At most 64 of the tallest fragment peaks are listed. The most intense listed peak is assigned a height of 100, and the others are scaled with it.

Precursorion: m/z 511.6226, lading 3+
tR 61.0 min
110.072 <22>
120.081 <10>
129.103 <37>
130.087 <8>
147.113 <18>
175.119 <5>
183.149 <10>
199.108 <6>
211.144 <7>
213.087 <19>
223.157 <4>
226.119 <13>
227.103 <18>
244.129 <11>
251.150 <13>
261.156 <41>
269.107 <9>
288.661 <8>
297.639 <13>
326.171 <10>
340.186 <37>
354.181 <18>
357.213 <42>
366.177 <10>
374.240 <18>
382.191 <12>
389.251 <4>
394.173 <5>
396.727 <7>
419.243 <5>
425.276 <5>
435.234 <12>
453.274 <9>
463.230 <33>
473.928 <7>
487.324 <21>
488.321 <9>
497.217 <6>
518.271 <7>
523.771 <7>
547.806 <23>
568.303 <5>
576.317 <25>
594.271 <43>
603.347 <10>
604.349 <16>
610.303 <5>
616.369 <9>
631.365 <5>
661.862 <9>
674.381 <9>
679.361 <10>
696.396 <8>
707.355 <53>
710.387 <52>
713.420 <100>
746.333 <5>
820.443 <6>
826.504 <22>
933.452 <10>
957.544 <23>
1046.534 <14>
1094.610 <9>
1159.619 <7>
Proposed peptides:
1. LPDIHMLPELLNK (0.99)
Theoretical neutral mass: 1531.8432 Da | Error: +1.8 ppm | Matched intensity: 86% | Bonds covered: 12 of 12 | Species: Photorhabdus laumondii | Observed mass: 1531.846 Da | Order not fixed by the main ion series: none
Fragment matches:
y6: 713.42
b6: 707.36
y12 2+: 710.39
internal PDIHM: 594.27
y6 2+: 357.21
y2: 261.16
internal LPE: 340.19
y1-H2O: 129.10
internal PDIH: 463.23
b5: 576.32
y9 2+: 547.81
y8: 957.54
Imm-H: 110.07
y7: 826.50
y4: 487.32
internal PD: 213.09
b6 2+: 354.18
y3: 374.24
y1: 147.11
internal PE: 227.10
y10 2+: 604.35
b9: 1046.53
internal IH: 251.15
internal IHM: 382.19
y2-NH3: 244.13
a2: 183.15
a6: 679.36
internal DIH: 366.18
b3: 326.17
y5: 616.37
internal LPEL: 453.27
internal HM: 269.11
y11 2+: 661.86
y9: 1094.61
y1-NH3: 130.09
b5 2+: 288.66
y6-NH3: 696.40
b10: 1159.62
y12 3+: 473.93
b9 2+: 523.77
b2: 211.14
internal PE-CO: 199.11
b7: 820.44
internal DIHM: 497.22
internal IH-CO: 223.16
Looks chimeric with: NPLYEEIADVTIR (3+), giving y1 175.12, y3 389.25, y4 488.32, y5 603.35, y6 674.38, b6 746.33

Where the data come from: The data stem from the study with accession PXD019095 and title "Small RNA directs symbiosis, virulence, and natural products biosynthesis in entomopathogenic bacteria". Origin (species): Photorhabdus laumondii. Enzyme used for proteolysis: trypsin. The instrument used was Q Exactive.